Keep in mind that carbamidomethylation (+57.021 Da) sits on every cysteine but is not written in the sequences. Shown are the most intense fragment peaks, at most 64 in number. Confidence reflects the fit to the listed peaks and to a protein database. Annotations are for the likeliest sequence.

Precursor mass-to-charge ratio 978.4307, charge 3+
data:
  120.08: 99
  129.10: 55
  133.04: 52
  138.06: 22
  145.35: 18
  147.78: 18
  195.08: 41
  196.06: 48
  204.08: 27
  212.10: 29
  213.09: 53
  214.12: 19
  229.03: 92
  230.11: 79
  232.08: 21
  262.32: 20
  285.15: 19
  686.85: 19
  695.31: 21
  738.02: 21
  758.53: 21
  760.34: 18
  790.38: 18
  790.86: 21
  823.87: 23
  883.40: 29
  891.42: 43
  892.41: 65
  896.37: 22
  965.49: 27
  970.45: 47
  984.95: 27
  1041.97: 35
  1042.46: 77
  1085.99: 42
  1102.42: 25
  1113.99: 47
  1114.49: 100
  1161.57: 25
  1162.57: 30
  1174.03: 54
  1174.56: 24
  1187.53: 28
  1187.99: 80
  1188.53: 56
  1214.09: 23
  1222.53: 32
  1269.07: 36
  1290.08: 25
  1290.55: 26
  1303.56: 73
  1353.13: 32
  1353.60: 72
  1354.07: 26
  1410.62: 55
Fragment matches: 230.11 y2 | 790.38 b13^2 | 891.42 b15^2 | 1041.97 b17^2 | 1113.99 b19^2 | 1187.53 b20^2 | 212.10 y2-H2O | 213.09 y2-NH3 | 120.08 immonium F | 133.04 immonium C(cam) | 1114.49 b19^2 isotope
Best hit: KADQCYEDVRVSQTTWDSGFCAVNP - 60%
Observed mass: 2932.270 Da

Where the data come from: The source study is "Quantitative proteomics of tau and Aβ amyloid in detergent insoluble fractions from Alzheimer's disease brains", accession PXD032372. Organism of origin: Homo sapiens. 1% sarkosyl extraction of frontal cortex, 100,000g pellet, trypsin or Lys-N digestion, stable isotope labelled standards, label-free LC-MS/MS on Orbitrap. Protease: Lys-N. Data were collected with HCD fragmentation on Orbitrap Eclipse.